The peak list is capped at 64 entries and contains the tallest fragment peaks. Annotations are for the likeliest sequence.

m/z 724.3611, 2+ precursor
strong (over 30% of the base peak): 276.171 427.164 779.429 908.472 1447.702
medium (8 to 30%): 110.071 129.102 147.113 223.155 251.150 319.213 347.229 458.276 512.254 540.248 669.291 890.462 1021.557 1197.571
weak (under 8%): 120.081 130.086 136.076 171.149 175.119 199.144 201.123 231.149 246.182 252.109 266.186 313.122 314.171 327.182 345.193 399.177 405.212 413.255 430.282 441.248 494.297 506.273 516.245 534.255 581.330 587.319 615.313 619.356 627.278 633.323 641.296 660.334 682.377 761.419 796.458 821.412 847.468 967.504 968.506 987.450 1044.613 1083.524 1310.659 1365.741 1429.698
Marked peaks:
y1 +K	147.113
y2 +V	246.182
y3 +T	347.229
y4 +F	494.297
y5 +S	581.330
y6 +T	682.377
y7 +P	779.429
y8 +E	908.472
y9 +L	1021.557
b2 +KF	276.171
b3 +C(triox)	427.164
b4 +L	540.248
b5 +E	669.291
y1-H2O	129.102
y1-NH3	130.086
y7-H2O	761.419
y8-H2O	890.462
a4	512.254
a5	641.296
internal TV	201.123
internal PTSFT	534.255
internal PTSFTV	633.323
immonium F	120.081
Plausible peptides:
1. KFC(triox)LEPTSFTVK: possible, 60%
Measured neutral mass: 1446.708 Da

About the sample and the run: This one is from Nicotiana benthamiana. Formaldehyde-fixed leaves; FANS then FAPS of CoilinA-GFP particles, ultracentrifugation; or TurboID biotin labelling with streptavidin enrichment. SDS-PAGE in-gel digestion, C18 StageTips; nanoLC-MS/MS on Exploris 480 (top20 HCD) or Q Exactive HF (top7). Experimental condition: material: leaf nuclear fractions and isolated Cajal bodies; extract: fluorescence-activated sorted nuclei and particles, crosslink reversed; method: label-free, Orbitrap Exploris 480, top20 HCD; pooled peak list. Protease: trypsin. The software merged each recognised isotope cluster into one peak at charge 1.